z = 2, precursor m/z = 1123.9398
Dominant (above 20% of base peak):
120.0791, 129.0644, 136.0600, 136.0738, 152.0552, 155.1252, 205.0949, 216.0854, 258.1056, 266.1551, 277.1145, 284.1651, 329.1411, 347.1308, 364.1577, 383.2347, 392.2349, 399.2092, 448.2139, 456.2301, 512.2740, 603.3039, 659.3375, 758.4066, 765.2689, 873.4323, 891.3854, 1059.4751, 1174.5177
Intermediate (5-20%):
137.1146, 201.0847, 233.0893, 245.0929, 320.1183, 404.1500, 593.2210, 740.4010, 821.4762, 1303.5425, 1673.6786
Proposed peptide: GAEAFGDS(ph)EEDGEDVFEVEK(+8) (high, 99%)
Elemental formula: C85[13C]6H132N19[15N]2O43P
Precursor mass error: -0.8 ppm
Share of listed intensity explained: 53%
From protein: M-phase phosphoprotein 8 (MPHOSPH8, Q99549)
Protein positions: 44-63
Taxon: Homo sapiens
Observed mass: 2245.865 Da
Order not shown by the fragments: G1-A2, F5-E10, D11-E13
Peak annotations: y1 at 155.1252, y2 at 284.1651, y3 at 383.2347, y4 at 512.2740, y5 at 659.3375, y6 at 758.4066, y7 at 873.4323, y10 at 1174.5177, b2 at 129.0644, b3 at 258.1056, b4 at 329.1411, y1-H2O at 137.1146, y2-H2O at 266.1551, y6-H2O at 740.4010, y15-H3PO4 at 1673.6786, internal-AE at 201.0847, internal-FG at 205.0949, internal-FE at 277.1145, internal-FGD at 320.1183, Imm-F at 120.0791

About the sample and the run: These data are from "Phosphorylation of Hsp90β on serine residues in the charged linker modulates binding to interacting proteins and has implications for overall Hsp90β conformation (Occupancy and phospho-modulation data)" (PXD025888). Sample origin: Homo sapiens. Mass spectrometer: Orbitrap Fusion.